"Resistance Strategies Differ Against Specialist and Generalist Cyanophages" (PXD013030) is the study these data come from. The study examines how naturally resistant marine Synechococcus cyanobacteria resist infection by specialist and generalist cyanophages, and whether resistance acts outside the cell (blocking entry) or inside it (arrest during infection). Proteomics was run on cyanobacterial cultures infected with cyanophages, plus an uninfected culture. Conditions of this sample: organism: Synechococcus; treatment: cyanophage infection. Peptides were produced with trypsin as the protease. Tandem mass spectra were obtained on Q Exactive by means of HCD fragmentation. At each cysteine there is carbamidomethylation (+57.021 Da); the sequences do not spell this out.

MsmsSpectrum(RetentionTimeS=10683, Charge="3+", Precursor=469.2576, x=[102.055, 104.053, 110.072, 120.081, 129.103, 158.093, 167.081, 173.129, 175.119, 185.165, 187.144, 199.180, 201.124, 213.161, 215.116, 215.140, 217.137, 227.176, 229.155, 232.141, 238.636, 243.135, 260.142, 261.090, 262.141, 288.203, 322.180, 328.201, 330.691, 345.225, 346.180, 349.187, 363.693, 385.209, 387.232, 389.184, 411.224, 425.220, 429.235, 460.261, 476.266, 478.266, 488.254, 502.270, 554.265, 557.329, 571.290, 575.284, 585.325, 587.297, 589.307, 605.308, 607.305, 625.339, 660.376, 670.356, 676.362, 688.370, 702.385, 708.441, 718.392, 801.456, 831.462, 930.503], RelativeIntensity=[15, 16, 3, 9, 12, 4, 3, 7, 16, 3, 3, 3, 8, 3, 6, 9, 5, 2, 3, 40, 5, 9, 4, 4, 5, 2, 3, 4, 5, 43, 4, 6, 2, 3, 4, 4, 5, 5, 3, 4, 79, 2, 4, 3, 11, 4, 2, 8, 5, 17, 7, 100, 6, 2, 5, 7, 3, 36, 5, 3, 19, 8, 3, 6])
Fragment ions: 102.06 (imm. E) | 104.05 (imm. M) | 158.09 (y1-NH3) | 173.13 (internal SL-CO) | 175.12 (y1) | 199.18 (internal LL-CO) | 201.12 (internal SL) | 215.12 (y2-NH3) | 215.14 (internal LE-CO) | 227.18 (internal LL) | 232.14 (y2) | 238.64 (y4(2+)) | 243.14 (internal LE) | 260.14 (b2) | 261.09 (internal EM) | 328.20 (y3-NH3) | 345.23 (y3) | 389.18 (b3) | 429.24 (internal EVSL) | 460.26 (a4) | 476.27 (y4) | 488.25 (b4) | 575.28 (b5) | 587.30 (y5-H2O) | 605.31 (y5) | 660.38 (a6) | 670.36 (b6-H2O) | 688.37 (b6) | 718.39 (y6) | 801.46 (b7) | 930.50 (b8)
Likeliest peptide: MKEVSLLEMIGR (99%)
Formula: C60H108N16O18S2; Calculated mass: 1404.7469 Da; Bonds covered: 10 of 11; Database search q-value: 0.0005; Termini: one end was not made by the enzyme; Order taken from the database: M1-K2